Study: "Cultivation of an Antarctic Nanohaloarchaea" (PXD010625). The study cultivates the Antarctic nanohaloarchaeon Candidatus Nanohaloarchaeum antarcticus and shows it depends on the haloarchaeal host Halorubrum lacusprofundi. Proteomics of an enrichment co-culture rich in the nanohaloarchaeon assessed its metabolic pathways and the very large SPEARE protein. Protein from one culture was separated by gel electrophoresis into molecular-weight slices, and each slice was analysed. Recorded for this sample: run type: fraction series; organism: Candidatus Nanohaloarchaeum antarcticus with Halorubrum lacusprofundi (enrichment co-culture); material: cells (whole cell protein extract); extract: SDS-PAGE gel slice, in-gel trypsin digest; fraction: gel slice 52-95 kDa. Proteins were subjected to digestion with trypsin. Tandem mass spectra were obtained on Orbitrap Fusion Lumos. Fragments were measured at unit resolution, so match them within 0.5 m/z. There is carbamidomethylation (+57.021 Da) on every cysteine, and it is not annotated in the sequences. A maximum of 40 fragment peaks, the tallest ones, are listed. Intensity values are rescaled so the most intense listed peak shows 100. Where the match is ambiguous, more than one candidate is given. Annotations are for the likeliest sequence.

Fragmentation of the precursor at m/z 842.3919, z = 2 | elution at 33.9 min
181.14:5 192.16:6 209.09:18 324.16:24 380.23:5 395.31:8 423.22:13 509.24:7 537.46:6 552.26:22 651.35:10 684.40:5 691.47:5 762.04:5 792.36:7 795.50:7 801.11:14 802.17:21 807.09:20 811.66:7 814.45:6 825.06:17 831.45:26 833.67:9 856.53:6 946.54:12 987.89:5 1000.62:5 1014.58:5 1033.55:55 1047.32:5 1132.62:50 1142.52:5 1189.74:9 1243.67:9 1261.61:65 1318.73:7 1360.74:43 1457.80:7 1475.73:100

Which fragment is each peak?
| m/z | ion |
|---|---|
| 181.14 | a2 |
| 192.16 | b2-NH3 |
| 209.09 | b2 |
| 324.16 | b3 |
| 423.22 | b4 |
| 537.46 | y5 |
| 552.26 | b5 |
| 651.35 | b6 |
| 684.40 | y6 |
| 807.09 | y14++ |
| 814.45 | y7-NH3 |
| 831.45 | y7 |
| 833.67 | precursor-H2O++ |
| 946.54 | y8 |
| 1000.62 | b9 |
| 1033.55 | y9 |
| 1132.62 | y10 |
| 1243.67 | y11-H2O |
| 1261.61 | y11 |
| 1318.73 | a13 |
| 1360.74 | y12 |
| 1457.80 | y13-H2O |
| 1475.73 | y13 |

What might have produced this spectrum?
AHDVEVSDFFAAGYR (99%)

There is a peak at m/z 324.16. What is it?
m/z 324.16 is b3: the first 3 residues (AHD), charge 1+.

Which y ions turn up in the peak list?
y5, y6, y7, y8, y9, y10, y11, y12, y13 and y14.

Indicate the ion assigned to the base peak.
For m/z 1475.73, the assignment is y13: the last 13 residues (DVEVSDFFAAGYR), charge 1+.